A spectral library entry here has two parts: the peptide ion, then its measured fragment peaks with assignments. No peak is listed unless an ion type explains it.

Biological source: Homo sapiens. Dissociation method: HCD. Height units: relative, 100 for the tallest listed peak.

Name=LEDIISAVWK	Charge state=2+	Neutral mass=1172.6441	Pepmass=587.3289
# mass  Rel. Int.  ion
84.0452  2  imm. E-H2O
84.0814  2  imm. K-NH3
86.0970  100  imm. L/I
102.0554  7  imm. E
129.1024  3  y1-H2O
147.1131  6  y1
159.0916  2  imm. W
183.1126  2  internal IS-H2O
201.1231  11  internal IS
215.1390  48  a2
229.1173  2  internal DI
243.1335  23  b2
245.0759  2  internal ED
316.1657  2  y2-NH3
333.1917  22  y2
342.2028  2  internal DII
358.1602  26  b3
432.2588  6  y3
443.2480  5  a4
471.2454  2  b4
503.2962  2  y4
590.3274  17  y5
703.4120  20  y6
816.4941  7  y7
931.5236  31  y8
1060.5571  7  y9
//
Probability: 0.99

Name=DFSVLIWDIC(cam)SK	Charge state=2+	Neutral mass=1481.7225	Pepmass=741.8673
# mass  Rel. Int.  ion
120.0807  47  imm. F
129.1028  9  y1-H2O
130.0863  5  y1-NH3
147.1130  10  y1
159.0916  25  imm. W
185.1640  6  internal VL-CO
187.1083  7  internal SV
201.1241  17  internal DI-CO
213.1595  10  internal VL
229.1194  5  internal DI
234.1443  7  y2
235.1075  84  a2
263.1033  40  b2
300.1932  8  internal SVL
302.1120  7  internal WD
332.1234  100  b3-H2O
350.1334  33  b3
394.1751  42  y3
415.1989  19  internal IWD
431.1930  52  b4-H2O
449.2011  23  b4
507.2592  33  y4
528.2843  11  internal LIWD
562.2880  19  b5
622.2858  27  y5
808.3636  99  y6
921.4464  53  y7
1034.5421  63  y8
1133.6005  11  y9
1220.6248  20  y10
//
Probability: 0.99

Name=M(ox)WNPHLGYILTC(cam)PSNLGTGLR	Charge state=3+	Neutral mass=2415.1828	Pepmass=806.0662
# mass  Rel. Int.  ion
262.0847  4  internal TC(cam)
299.1352  3  internal PSN
306.1263  5  a2
334.1225  7  b2
448.1670  4  b3
457.7567  17  y9++
503.2935  18  y5
508.2268  9  b8++
537.7719  9  y10++
564.7685  9  b9++
616.3802  6  y6
621.3117  6  b10++
662.8315  7  b11-H2O++
671.8344  3  b11++
730.4254  8  y7
817.4517  12  y8
852.3842  4  b7
896.4918  3  y9-H2O
897.4783  5  y9-NH3
914.5051  100  y9
987.4575  2  a8
1015.4451  18  b8
1056.5197  3  y10-H2O
1064.5314  4  b9-CH4SO
1074.5347  26  y10
1128.5275  22  b9
1158.5612  2  y11-NH3
1175.5839  23  y11
1241.6171  10  b10
1288.6621  6  y12
1324.6472  8  b11-H2O
1342.6611  4  b11
1502.6880  3  b12
//
Probability: 0.90

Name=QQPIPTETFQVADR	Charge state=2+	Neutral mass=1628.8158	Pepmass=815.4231
# mass  Rel. Int.  ion
171.1140  2  internal VA
175.1205  8  y1
183.1509  36  internal PI-CO
199.1094  2  internal PT
211.1455  6  internal PI
229.1324  3  a2
239.1158  24  b2-H2O
240.0996  16  b2-NH3
257.1266  25  b2
336.1679  3  b3-H2O
337.1529  15  b3-NH3
354.1807  4  b3
361.1842  4  y3
429.2025  2  internal PTET
449.2555  13  b4-H2O
450.2412  4  b4-NH3
460.2553  2  y4
467.2649  2  b4
573.2877  4  y10-H2O++
582.2935  30  y10++
588.3127  3  y5
687.3640  3  y12++
704.3298  2  internal PTETFQ
735.3821  5  y6
742.3878  2  y13-H2O++
806.4175  23  prec-H2O++
836.4344  8  y7
965.4736  5  y8
1024.5177  2  b9-H2O
1066.5238  6  y9
1145.5646  4  y10-H2O
1163.5803  100  y10
1276.6638  2  y11
1373.7209  63  y12
//
Probability: 0.99